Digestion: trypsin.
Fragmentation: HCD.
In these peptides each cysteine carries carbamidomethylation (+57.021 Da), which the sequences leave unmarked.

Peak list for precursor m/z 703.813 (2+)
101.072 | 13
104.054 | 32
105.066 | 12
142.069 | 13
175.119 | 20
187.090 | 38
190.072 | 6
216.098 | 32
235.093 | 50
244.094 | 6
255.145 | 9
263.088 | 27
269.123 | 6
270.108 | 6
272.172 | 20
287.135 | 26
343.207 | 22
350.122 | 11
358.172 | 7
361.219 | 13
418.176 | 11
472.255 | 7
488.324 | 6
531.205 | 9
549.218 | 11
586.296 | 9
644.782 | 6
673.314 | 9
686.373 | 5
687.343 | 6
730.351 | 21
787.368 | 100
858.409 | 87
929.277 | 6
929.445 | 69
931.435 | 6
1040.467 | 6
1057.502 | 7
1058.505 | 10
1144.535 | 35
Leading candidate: MMSQAAGGSNEAPR
Confidence: 0.99
Modified residues: none
Calculated monoisotopic mass: 1405.6078 Da
Share of listed intensity explained: 82%
Bonds covered: 11 of 13
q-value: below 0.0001
Neutral mass: 1405.611 Da
Peak assignments: {"y8": 787.368, "y9": 858.409, "y10": 929.445, "a2": 235.093, "y12": 1144.535, "M immonium": 104.054, "internal SQ": 216.098, "b2": 263.088, "internal SQA": 287.135, "y3": 343.207, "y7": 730.351, "y2": 272.172, "y1": 175.119, "Q immonium": 101.072, "b3": 350.122, "b5": 549.218, "internal MSQA": 418.176, "y5": 586.296, "b5-H2O": 531.205, "y2-NH3": 255.145, "internal SQAA": 358.172, "y11": 1057.502, "y4": 472.255, "internal NE": 244.094, "y11-NH3": 1040.467, "internal SQA-H2O": 269.123}